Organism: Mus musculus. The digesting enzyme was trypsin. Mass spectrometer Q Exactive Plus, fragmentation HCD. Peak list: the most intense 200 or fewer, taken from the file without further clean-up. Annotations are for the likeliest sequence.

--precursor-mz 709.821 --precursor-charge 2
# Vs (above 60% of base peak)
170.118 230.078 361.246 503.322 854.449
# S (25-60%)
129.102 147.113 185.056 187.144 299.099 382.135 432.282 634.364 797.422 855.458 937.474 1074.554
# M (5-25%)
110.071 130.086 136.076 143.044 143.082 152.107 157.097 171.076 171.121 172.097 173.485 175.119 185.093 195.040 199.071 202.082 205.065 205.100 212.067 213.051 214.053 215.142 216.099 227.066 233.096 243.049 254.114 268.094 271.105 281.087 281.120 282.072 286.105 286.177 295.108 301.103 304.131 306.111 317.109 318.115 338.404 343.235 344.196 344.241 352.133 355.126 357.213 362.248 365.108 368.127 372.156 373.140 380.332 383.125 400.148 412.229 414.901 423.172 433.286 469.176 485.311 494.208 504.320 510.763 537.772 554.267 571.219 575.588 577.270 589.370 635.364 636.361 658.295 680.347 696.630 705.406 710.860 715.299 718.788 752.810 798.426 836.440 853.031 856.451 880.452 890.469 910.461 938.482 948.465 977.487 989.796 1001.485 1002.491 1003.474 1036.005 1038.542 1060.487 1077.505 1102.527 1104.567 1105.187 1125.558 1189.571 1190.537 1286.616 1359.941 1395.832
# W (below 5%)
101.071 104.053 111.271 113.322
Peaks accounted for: 147.11 (y1 +K) | 361.25 (y2 +K[hydroxyisobutyryl]) | 432.28 (y3 +A) | 503.32 (y4 +A) | 634.36 (y5 +M) | 797.42 (y6 +Y) | 854.45 (y7 +G) | 1001.49 (y8 +M[Oxidation]) | 1102.53 (y9 +T) | 1189.57 (y10 +S) | 230.08 (b2 +DN) | 317.11 (b3 +S) | 129.10 (y1-H2O) | 130.09 (y1-NH3) | 343.24 (y2-H2O) | 485.31 (y4-H2O) | 1125.56 (y10-CH4SO) | 212.07 (b2-H2O) | 213.05 (b2-NH3) | 299.10 (b3-H2O) | 400.15 (b4-H2O) | 202.08 (a2) | 143.08 (internal AA) | 205.07 (internal M[Oxidation]G) | 286.18 (internal AK[hydroxyisobutyryl]) | 306.11 (internal TM[Oxidation]G) | 352.13 (internal GYM) | 357.21 (internal AAK[hydroxyisobutyryl]) | 368.13 (internal M[Oxidation]GY) | 423.17 (internal GYMA) | 469.18 (internal TM[Oxidation]GY) | 104.05 (imm. M) | 136.08 (imm. Y) | 214.05 (b2-NH3 iso1) | 318.12 (b3 iso1) | 344.24 (y2-H2O iso1) | 362.25 (y2 iso1) | 433.29 (y3 iso1) | 635.36 (y5 iso1) | 798.43 (y6 iso1) | 855.46 (y7 iso1) | 1002.49 (y8 iso1)
Assignment: DNSTM[Oxidation]GYMAAK[hydroxyisobutyryl]K
Estimated confidence: 90%
Elemental formula: C58H95N15O22S2
Monoisotopic mass: 1417.6218 Da
Intensity explained: 52%
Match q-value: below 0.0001
Source protein: Heat shock protein HSP 90-alpha (Hsp90aa1, P07901)
Residues: 622-633
Order taken from the database: D1-N2